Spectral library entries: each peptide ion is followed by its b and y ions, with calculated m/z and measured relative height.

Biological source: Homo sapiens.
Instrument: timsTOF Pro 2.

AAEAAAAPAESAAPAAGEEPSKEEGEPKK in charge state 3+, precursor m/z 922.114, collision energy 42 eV
```text
1105.035[100] [y22(2+)]
912.952[88] [y18(2+)]
556.273[82] [b7]
485.235[70] [b6]
1682.823[68] [y16]
343.161[66] [b4]
1176.072[62] [y24(2+)]
956.468[59] [y19(2+)]
1140.553[53] [y23(2+)]
414.198[52] [b5]
1128.589[52] [y10]
1211.590[50] [y25(2+)]
372.261[43] [y3]
940.437[38] [b11]
```

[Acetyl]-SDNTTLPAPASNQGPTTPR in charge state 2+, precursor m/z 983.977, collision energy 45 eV
```text
1293.655[100] [y13]
571.320[44] [y5]
628.341[41] [y6]
561.215[36] [b5]
272.172[35] [y2]
674.299[35] [b6]
842.389[35] [b8]
460.167[33] [b4]
1339.612[32] [b13]
359.120[30] [b3]
957.475[25] [y9]
771.352[23] [b7]
939.442[22] [b9]
1125.565[21] [y11]
1196.602[20] [y12]
1010.479[20] [b10]
870.443[11] [y8]
1028.512[10] [y10]
756.400[9] [y7]
1406.739[5] [y14]
```

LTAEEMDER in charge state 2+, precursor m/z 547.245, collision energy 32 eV
```text
879.351[100] [y7]
679.272[92] [y5]
415.219[68] [b4]
808.314[66] [y6]
419.188[63] [y3]
550.229[63] [y4]
304.162[61] [y2]
980.399[59] [y8]
```

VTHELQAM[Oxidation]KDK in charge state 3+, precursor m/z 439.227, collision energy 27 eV
```text
849.450[100] [y7]
585.285[87] [b10(2+)]
558.279[87] [y9(2+)]
354.687[85] [b6(2+)]
390.235[85] [y3]
608.803[77] [y10(2+)]
262.140[76] [y2]
580.309[66] [b5]
390.206[64] [b7(2+)]
978.492[60] [y8]
779.405[58] [b7]
338.182[52] [b3]
537.270[50] [y4]
708.367[45] [b6]
467.225[42] [b4]
736.366[31] [y6]
608.307[24] [y5]
```

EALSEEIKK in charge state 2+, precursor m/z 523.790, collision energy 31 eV
```text
401.203[100] [b4]
733.409[78] [y6]
517.334[56] [y4]
388.292[50] [y3]
275.208[44] [y2]
646.377[41] [y5]
846.493[39] [y7]
314.171[31] [b3]
917.530[29] [y8]
900.467[18] [b8]
```

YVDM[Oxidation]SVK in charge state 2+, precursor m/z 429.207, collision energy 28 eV
```text
595.276[100] [y5]
694.344[60] [y6]
333.213[28] [y3]
480.249[22] [y4]
378.166[19] [b3]
263.139[13] [b2]
246.181[13] [y2]
525.201[10] [b4]
612.233[1] [b5]
```

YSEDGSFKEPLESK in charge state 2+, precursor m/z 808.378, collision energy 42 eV
```text
1043.432[100] [b9]
476.271[85] [y4]
702.367[64] [y6]
1452.685[57] [y13]
786.294[56] [b7]
1253.568[56] [b11]
573.324[56] [y5]
234.145[52] [y2]
1382.611[52] [b12]
1121.584[44] [y10]
830.462[42] [y7]
977.530[39] [y8]
1365.653[35] [y12]
1236.611[33] [y11]
1064.562[25] [y9]
914.389[21] [b8]
639.226[9] [b6]
```

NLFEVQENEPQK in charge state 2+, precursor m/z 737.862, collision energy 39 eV
```text
603.314[100] [b5]
372.224[96] [y3]
375.203[96] [b3]
1103.500[96] [b9]
504.245[94] [b4]
615.310[94] [y5]
501.267[91] [y4]
971.479[85] [y8]
744.352[66] [y6]
1247.590[58] [y10]
872.411[45] [y7]
1100.522[11] [y9]
```

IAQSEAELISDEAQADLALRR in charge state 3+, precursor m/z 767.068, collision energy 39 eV
```text
885.971[100] [y16(2+)]
994.008[80] [y18(2+)]
785.931[68] [y14(2+)]
529.262[55] [b5]
1093.556[55] [y20(2+)]
729.341[51] [b7]
1058.037[45] [y19(2+)]
507.296[39] [y9(2+)]
850.452[39] [y15(2+)]
950.492[39] [y17(2+)]
729.389[36] [y13(2+)]
955.509[33] [b9]
600.299[32] [b6]
628.425[32] [y5]
672.847[17] [y12(2+)]
1457.771[12] [y13]
```